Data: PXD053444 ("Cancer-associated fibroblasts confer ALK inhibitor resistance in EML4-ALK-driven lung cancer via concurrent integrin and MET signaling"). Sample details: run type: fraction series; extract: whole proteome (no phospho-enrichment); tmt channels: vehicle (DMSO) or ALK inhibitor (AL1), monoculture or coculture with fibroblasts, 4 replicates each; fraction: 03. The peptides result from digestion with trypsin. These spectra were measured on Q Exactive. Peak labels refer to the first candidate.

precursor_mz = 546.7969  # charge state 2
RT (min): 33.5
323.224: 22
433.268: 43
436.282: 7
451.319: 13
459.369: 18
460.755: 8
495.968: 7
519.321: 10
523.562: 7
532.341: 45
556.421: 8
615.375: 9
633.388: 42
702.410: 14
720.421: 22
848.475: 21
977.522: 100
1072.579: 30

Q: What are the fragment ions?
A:
- 433.268: b(1)
- 532.341: b(2)
- 633.388: b(3)
- 720.421: b(4)
- 848.475: b(5)
- 977.522: b(6)
- 615.375: b(3)-H2O
- 702.410: b(4)-H2O

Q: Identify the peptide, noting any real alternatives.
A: (tmtpro)-QVTSQEP - high, 99%